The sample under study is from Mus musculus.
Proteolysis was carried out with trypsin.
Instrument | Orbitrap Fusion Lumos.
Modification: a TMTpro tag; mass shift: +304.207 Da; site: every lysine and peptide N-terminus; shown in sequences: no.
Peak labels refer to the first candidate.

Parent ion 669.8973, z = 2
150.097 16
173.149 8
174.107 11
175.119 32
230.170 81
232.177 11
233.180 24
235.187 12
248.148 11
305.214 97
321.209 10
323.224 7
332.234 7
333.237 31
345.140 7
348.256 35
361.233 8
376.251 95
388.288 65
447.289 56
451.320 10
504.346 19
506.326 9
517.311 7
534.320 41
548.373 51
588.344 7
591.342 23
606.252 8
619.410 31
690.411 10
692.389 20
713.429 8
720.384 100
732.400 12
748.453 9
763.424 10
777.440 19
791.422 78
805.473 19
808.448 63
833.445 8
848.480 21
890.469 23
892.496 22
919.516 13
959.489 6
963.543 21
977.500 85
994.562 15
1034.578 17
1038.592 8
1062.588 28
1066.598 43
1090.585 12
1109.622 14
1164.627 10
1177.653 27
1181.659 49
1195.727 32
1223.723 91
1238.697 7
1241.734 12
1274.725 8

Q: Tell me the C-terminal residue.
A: Proline [P].

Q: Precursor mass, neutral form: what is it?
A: With 1.00728 as the proton mass, (m/z − 1.00728) × 2 = 1337.780 Da.

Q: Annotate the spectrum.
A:
  548.373 y2 +KP
  619.410 y3 +A
  748.453 y4 +E
  805.473 y5 +G
  963.543 y7 +AS
  376.251 b1 +A
  447.289 b2 +A
  534.320 b3 +S
  591.342 b4 +G
  720.384 b5 +E
  791.422 b6 +A
  1223.723 b7 +K
  348.256 a1
  506.326 a3
  692.389 a5
  763.424 a6
  1195.727 a7
  345.140 internal ASGE
  690.411 internal GEAK
  305.214 tag ion

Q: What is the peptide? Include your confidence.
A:
* AASGEAKP (99%)